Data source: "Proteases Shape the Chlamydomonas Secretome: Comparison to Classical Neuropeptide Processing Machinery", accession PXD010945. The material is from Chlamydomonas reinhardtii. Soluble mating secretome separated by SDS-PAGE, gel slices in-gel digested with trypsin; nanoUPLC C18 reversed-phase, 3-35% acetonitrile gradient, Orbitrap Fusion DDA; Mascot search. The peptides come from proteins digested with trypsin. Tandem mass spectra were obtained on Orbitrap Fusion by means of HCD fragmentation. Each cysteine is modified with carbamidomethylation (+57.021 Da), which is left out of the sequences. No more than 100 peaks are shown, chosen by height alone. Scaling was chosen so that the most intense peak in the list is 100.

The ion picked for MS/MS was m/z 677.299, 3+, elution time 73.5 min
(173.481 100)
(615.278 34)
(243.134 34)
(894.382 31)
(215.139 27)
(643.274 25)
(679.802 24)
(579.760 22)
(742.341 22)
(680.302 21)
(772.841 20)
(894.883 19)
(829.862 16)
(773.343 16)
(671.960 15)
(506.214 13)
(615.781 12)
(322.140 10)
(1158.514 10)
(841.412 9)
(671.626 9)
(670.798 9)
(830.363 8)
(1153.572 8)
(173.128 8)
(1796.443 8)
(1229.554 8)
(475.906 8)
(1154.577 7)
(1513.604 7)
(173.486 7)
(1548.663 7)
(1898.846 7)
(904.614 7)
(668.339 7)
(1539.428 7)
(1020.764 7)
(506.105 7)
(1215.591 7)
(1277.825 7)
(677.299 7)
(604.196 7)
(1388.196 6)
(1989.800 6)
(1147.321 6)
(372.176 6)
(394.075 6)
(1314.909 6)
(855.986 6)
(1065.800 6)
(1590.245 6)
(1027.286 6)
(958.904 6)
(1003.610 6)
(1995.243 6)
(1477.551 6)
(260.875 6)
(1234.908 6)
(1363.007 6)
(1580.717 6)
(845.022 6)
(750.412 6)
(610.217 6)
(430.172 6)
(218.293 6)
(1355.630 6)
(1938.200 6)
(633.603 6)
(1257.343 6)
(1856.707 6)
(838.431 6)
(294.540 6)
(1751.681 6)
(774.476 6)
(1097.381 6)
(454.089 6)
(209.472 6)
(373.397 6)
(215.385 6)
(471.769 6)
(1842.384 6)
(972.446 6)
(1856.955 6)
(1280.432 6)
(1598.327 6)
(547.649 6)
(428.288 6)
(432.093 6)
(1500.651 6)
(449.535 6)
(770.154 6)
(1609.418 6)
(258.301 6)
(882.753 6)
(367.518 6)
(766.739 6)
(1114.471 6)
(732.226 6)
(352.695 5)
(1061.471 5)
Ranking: {"LEENWEAGEMVVHGCGGR": 0.99}
Modifications: only the fixed ones | Explained intensity: 45% | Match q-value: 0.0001 | Protein: 3-phosphoshikimate 1-carboxyvinyltransferase (CHLRE_03g181300v5, A8JH48)
Assigned peaks:
y5	506.21
y6	643.27
y6^2	322.14
y7	742.34
y8	841.41
y9	972.45
y11	1158.51
y11^2	579.76
y12	1229.55
y12^2	615.28
y13^2	679.80
y14^2	772.84
y15^2	829.86
y16^2	894.38
y17^2	958.90
b2	243.13
b3	372.18
y13-H2O^2	670.80
a2	215.14
parent-NH3^3	671.63
parent^3	677.30
int ENW	430.17
y12^2 13C	615.78
parent-NH3^3 13C	671.96
y13^2 13C	680.30
y14^2 13C	773.34
y15^2 13C	830.36
y16^2 13C	894.88